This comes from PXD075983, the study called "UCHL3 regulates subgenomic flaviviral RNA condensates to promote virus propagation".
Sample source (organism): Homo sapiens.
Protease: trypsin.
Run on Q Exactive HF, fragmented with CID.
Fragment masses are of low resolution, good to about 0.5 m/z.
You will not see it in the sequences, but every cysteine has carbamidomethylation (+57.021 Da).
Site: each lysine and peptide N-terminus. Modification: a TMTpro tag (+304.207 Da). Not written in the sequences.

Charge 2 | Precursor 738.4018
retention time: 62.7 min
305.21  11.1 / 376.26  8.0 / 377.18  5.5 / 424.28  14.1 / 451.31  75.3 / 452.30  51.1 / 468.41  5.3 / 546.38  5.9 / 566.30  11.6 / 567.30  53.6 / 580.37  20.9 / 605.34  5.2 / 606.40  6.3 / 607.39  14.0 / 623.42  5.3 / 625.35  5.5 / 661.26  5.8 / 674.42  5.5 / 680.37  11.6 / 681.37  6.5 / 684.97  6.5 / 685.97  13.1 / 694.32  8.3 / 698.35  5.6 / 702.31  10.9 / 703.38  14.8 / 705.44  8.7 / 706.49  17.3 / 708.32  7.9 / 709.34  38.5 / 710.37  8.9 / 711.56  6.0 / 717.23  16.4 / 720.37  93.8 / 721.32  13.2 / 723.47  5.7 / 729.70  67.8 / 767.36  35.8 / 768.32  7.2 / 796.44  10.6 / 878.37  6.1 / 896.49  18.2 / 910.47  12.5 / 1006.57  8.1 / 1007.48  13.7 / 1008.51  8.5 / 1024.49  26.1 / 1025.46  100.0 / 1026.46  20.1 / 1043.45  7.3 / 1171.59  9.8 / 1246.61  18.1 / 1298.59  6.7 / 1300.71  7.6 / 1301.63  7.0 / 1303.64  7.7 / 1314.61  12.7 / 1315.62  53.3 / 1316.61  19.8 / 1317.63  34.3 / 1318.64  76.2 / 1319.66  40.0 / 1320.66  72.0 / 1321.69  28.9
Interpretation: FQESNDK, probability 0.99
Theoretical neutral mass: 1474.7913 Da | Precursor mass error: -1.5 ppm | Organism: Homo sapiens | Neutral mass: 1474.789 Da
Assigned peaks: {"a1": 424.28, "y1": 451.31, "y2": 566.30, "b2": 580.37, "y3": 680.37, "b3": 709.34, "b3 13C": 710.37, "parent-H2O^2+": 729.70, "y4": 767.36, "y4 13C": 768.32, "b4": 796.44, "y5-H2O": 878.37, "y5": 896.49, "b5": 910.47, "y6-H2O": 1006.57, "b6-H2O or y6-NH3": 1007.48, "y6": 1024.49, "b6": 1025.46, "b6 13C": 1026.46}